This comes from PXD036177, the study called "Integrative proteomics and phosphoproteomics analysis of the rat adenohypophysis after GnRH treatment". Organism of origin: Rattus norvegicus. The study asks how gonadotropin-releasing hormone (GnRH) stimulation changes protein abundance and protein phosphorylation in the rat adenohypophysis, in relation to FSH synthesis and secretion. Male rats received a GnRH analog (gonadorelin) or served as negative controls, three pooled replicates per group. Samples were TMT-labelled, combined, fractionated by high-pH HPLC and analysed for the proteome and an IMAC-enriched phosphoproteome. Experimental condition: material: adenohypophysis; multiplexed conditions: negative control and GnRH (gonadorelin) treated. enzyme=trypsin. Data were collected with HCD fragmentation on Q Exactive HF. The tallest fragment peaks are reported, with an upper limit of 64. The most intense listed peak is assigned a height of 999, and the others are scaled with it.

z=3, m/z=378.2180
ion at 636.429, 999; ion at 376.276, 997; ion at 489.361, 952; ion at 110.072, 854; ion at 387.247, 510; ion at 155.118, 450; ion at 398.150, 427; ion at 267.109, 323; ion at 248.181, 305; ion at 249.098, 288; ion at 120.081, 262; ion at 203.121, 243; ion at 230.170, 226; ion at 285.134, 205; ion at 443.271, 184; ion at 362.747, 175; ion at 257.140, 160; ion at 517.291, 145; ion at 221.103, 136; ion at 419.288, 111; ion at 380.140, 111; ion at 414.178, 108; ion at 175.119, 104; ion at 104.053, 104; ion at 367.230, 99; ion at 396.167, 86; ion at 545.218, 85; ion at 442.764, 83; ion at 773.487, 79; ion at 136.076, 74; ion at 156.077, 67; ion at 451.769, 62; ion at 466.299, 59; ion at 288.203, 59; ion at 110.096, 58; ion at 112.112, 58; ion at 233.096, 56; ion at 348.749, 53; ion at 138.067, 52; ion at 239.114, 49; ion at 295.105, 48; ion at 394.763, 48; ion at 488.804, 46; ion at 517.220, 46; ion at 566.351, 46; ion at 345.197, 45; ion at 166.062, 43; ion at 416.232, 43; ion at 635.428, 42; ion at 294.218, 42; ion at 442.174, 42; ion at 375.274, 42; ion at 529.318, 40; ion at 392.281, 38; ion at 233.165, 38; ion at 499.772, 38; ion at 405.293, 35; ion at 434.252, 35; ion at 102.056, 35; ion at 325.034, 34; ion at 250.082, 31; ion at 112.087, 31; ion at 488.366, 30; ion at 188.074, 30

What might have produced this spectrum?
VMEHFIK(tmt)
Posterior probability: 0.99

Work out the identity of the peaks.
immonium E = 102.056, immonium M = 104.053, immonium H = 110.072, immonium F = 120.081, a2 = 203.121, cleaved tag = 230.170, internal EH-CO = 239.114, internal EH-H2O = 249.098, internal HF-CO = 257.140, internal EH = 267.109, internal HF = 285.134, y6+++ = 345.197, y1 = 376.276, internal MEH-H2O = 380.140, y4++ = 387.247, internal EHF-H2O = 396.167, internal MEH = 398.150, internal EHF = 414.178, y5-H2O++ = 442.764, y5++ = 451.769, y2 = 489.361, y6++ = 517.291, internal MEHF = 545.218, y3 = 636.429, y4 = 773.487